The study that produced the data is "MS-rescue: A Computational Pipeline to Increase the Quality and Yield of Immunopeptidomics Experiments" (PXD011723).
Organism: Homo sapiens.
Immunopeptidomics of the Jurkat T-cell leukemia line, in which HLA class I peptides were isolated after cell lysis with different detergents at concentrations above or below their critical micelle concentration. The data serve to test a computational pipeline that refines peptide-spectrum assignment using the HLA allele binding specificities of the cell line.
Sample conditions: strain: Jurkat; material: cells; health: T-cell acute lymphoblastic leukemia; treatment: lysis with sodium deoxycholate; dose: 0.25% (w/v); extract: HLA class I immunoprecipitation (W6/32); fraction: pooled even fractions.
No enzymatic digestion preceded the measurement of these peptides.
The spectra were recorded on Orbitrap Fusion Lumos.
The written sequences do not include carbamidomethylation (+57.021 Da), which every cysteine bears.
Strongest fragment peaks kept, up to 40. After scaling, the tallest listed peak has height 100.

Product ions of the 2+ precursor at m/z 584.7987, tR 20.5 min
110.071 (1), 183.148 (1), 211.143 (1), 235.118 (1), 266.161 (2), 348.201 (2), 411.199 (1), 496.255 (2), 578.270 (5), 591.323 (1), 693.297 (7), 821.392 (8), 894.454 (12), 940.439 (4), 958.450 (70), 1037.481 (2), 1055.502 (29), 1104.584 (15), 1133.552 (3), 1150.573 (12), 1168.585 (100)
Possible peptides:
  LPHKDQRQM(ox), probability 99%
Modifications: oxidation on M9
Mass error: +0.8 ppm
Cleavages seen: 5 of 8
Protein: FACT complex subunit SSRP1 (SSRP1, Q08945)
Measured neutral mass: 1167.583 Da
Residues whose order the peaks leave open: Q6-M9
Annotation:
m/z 110.071: imm. H
m/z 183.148: a(2)
m/z 211.143: b(2)
m/z 235.118: internal PH
m/z 266.161: internal HK
m/z 348.201: b(3)
m/z 411.199: y(6)^2+
m/z 578.270: y(4)
m/z 591.323: b(5)
m/z 693.297: y(5)
m/z 821.392: y(6)
m/z 894.454: y(7)-CH4SO
m/z 940.439: y(7)-H2O
m/z 958.450: y(7)
m/z 1055.502: y(8)
m/z 1168.585: parent